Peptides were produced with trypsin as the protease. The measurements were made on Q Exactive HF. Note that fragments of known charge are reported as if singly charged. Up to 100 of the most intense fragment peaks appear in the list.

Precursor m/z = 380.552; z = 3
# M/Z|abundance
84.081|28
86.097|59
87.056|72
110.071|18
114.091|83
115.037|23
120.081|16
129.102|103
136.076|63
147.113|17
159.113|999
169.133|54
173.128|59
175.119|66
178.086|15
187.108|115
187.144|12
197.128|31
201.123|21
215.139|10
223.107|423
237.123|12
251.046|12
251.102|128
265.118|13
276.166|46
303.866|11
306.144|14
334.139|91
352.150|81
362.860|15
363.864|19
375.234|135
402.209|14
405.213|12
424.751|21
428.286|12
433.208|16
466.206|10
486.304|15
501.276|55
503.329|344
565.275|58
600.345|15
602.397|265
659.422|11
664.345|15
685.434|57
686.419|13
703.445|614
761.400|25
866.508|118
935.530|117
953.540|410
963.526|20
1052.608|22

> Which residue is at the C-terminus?
Residue: arginine (R).

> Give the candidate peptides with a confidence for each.
SVSYTVKVTR (confident)

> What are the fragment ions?
imm(K-NH3): 84.081
imm(Y): 136.076
a2: 159.113
int. TV-CO: 173.128
y1: 175.119
b2: 187.108
int. TV: 201.123
int. SY-CO: 223.107
int. YT-CO: 237.123
int. SY: 251.102
int. YT: 265.118
y2: 276.166
int. SYT-H2O: 334.139
int. SYT: 352.150
y3: 375.234
y7-H2O++: 424.751
int. TVKV: 428.286
y4-NH3: 486.304
y4: 503.329
y5: 602.397
y6-H2O: 685.434
y6-NH3: 686.419
y6: 703.445
y7: 866.508
y8-H2O: 935.530
y8: 953.540
y9: 1052.608

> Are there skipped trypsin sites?
No cut occurred after K7, so the count is 1.

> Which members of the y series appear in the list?
y1, y2, y3, y4, y5, y6, y7, y8 and y9.